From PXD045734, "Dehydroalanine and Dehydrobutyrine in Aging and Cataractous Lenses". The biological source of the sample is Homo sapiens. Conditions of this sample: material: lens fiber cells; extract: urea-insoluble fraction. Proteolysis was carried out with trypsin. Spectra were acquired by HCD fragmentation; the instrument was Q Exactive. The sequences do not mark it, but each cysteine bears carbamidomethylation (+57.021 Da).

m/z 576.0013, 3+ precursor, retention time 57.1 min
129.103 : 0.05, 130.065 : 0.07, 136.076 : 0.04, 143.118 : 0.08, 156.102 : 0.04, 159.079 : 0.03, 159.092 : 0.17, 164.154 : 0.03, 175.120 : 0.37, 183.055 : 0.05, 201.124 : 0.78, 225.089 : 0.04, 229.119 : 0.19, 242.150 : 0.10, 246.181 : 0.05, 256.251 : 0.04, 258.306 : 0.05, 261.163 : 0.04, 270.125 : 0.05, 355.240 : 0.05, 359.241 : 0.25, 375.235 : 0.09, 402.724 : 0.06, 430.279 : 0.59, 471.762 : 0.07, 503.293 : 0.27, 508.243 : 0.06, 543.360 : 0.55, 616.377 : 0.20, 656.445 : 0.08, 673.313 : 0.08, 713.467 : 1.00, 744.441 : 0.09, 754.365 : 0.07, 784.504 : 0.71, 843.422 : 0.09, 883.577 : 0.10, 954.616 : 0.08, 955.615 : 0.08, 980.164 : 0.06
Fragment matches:
175.120	y1 +R
359.241	y3 +AL
430.279	y4 +A
543.360	y5 +L
656.445	y6 +L
713.467	y7 +G
784.504	y8 +A
883.577	y9 +V
954.616	y10 +A
229.119	b2 +DI
673.313	b7
843.422	b9 +VA
754.365	b8-H2O
201.124	a2
242.150	int. IQ
955.615	y10 M+1
Best hit: DIQGTASVAVAGLLAALR [confident, 99%]
Modifications: none; Elemental formula: C75H132N22O24; Monoisotopic mass: 1724.9785 Da; Precursor mass error: +2.1 ppm; Bond coverage: 11 of 17; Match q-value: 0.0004; Observed mass: 1724.982 Da; Cleavage: one end was not made by the enzyme; Order not fixed by the main ion series: D1-I2, Q3-S7, A16-L17